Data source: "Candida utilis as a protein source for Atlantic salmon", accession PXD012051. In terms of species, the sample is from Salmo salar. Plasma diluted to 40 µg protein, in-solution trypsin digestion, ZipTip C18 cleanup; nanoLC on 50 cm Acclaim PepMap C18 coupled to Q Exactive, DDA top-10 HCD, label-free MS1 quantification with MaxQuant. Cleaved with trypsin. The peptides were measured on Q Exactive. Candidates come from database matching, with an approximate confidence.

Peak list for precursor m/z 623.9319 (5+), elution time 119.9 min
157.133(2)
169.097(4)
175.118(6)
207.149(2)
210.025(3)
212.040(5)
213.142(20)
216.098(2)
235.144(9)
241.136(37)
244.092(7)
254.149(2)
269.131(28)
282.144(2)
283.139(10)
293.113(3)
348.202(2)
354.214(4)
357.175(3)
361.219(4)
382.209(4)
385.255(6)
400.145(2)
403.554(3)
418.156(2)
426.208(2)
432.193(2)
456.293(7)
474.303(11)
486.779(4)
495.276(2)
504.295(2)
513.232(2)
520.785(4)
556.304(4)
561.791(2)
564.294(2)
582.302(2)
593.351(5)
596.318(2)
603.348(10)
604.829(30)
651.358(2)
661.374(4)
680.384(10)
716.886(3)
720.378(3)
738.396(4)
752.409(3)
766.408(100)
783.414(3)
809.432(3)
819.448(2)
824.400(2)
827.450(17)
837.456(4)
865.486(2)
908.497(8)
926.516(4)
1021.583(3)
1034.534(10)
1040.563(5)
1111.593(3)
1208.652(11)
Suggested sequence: GVPHLFSVALSDNTLDQLPANVFSHAPLR
Probability correct: 0.99
Modified residues: none; Calculated monoisotopic mass: 3114.6251 Da; Bond coverage: 18 of 28; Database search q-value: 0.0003; From protein: Leucine-rich alpha-2-glycoprotein isoform X1 (LOC106571173, A0A1S3M888); Residues: 146-174; Protein's organism: Salmo salar; Neutral mass: 3114.623 Da
Peak assignments: y1+ (175.118) | y3+ (385.255) | y4+ (456.293) | y5+ (593.351) | y6+ (680.384) | y7+ (827.450) | y8+ (926.516) | y9+ (1040.563) | y9++ (520.785) | y10+ (1111.593) | y10++ (556.304) | y11+ (1208.652) | y11++ (604.829) | y11+++ (403.554) | y12++ (661.374) | b3+ (254.149) | b5+ (504.295) | b6+ (651.358) | b7+ (738.396) | b8+ (837.456) | b9+ (908.497) | b10+ (1021.583) | y11-NH3++ (596.318) | y13-NH3++ (716.886) | b7-H2O+ (720.378) | b8-H2O+ (819.448) | internal PAN (283.139) | internal PHL (348.202) | internal LDQ (357.175) | internal PANV (382.209) | internal SDNT (418.156) | internal PHLFS (582.302)